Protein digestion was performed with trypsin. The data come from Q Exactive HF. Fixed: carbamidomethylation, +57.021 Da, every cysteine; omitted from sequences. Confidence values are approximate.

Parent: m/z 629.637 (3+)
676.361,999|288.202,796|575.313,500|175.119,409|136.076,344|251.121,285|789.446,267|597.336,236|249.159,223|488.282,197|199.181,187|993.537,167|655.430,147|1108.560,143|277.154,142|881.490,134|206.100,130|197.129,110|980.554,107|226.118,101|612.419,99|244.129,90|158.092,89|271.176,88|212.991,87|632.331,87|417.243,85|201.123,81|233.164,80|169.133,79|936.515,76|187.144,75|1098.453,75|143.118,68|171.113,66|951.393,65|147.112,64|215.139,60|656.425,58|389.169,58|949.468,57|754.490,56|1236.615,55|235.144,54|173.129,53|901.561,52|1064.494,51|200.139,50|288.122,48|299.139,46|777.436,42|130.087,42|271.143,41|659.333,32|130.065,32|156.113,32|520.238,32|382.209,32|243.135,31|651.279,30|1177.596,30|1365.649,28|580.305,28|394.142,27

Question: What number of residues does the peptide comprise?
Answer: The peptide has 16 residues.

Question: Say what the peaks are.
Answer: y1 +R 175.119; y2 +L 288.202; y3 +E 417.243; y4 +A 488.282; y5 +S 575.313; y6 +T 676.361; y7 +I 789.446; y8 +F 936.515; y9 +G 993.537; y10 +N(+0.98) 1108.560; y11 +Q 1236.615; b3 +MFD 394.142; b5 +KE 651.279; b8 +QN(+0.98)G 951.393; b9 +F 1098.453; y1-NH3 158.092; y2-NH3 271.176; y6-NH3 659.333; a2 251.121; internal IT-CO 187.144; internal IT-H2O 197.129; internal IT 215.139; internal EL 243.135; internal DK 244.129; internal TSAE 389.169; internal FDKE 520.238

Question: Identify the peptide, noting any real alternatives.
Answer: MFDKEQN(+0.98)GFITSAELR
Reliability: 99%

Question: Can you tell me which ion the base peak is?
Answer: m/z: 676.361 | Ion: y6 | Description: the last 6 residues (TSAELR), charge 1+

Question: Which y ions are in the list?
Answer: y1, y2, y3, y4, y5, y6, y7, y8, y9, y10 and y11.